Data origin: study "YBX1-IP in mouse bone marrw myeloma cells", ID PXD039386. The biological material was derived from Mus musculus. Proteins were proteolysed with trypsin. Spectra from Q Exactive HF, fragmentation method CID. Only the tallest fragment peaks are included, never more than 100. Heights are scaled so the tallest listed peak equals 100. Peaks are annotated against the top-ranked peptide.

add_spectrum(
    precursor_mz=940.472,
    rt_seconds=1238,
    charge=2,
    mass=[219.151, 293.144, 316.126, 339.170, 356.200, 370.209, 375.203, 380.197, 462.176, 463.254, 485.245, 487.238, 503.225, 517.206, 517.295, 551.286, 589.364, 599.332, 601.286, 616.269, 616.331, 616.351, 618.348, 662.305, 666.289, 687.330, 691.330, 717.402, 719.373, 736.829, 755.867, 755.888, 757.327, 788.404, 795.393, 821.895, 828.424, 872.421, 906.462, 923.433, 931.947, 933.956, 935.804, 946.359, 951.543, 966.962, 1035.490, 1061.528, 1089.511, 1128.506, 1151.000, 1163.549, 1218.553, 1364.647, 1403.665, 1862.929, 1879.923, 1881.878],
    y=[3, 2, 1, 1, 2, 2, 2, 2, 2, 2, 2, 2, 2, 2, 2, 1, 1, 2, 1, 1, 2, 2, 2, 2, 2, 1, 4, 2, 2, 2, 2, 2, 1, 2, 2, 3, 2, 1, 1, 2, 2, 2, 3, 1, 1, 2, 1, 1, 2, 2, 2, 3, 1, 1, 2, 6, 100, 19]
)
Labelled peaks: 463.254 -> y4+, 872.421 -> y7+, 1035.490 -> y8+, 1163.549 -> y9+, 755.867 -> y12++, 370.209 -> b4+, 616.351 -> b6+, 717.402 -> b7+, 828.424 -> b8-NH3+, 931.947 -> precursor-NH3++
Top hit: GAIQFVTQYQH(+57.02)SSTQK - 0.40
Observed mass: 1878.929 Da